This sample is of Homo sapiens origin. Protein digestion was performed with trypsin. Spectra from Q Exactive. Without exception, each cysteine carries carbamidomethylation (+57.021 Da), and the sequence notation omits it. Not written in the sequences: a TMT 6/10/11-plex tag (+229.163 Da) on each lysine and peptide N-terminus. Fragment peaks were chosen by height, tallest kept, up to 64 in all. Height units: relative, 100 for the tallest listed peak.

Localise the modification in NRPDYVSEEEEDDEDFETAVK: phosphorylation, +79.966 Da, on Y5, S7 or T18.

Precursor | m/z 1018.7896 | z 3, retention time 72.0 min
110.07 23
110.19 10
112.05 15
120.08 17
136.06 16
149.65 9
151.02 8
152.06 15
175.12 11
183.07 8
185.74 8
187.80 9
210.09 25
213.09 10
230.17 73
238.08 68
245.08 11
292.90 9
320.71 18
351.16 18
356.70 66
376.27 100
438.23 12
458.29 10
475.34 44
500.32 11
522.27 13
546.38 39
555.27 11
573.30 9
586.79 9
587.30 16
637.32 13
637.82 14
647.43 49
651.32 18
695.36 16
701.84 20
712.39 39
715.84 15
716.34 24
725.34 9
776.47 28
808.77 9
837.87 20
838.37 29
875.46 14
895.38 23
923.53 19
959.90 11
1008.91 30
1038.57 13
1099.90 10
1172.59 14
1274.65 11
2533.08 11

Agreement with b5++ at 438.23 and b5 at 875.46 is found for S7 but not for Y5. Take y4 at 647.43, y5 at 776.47 and y6 at 923.53: this evidence fits S7 and not T18. It sits on S7: NRPDYVS[+79.9663]EEEEDDEDFETAVK.

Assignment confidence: near certain, 99%
Assigned peaks:
F immonium	120.08
internal-PD	213.09
intact tag	230.17
internal-ED	245.08
b4++	356.70
y1	376.27
b5++	438.23
y2	475.34
b2	500.32
b7-H3PO4++	522.27
y3	546.38
b8-H3PO4++	586.79
y4	647.43
b9-H3PO4++	651.32
b4-NH3	695.36
b4	712.39
b10-H3PO4++	715.84
b10-H3PO4++ isotope	716.34
y5	776.47
b12-H3PO4++	837.87
b12-H3PO4++ isotope	838.37
b5	875.46
b13-H3PO4++	895.38
y6	923.53
b14-H3PO4++	959.90
y7	1038.57
b8-H3PO4	1172.59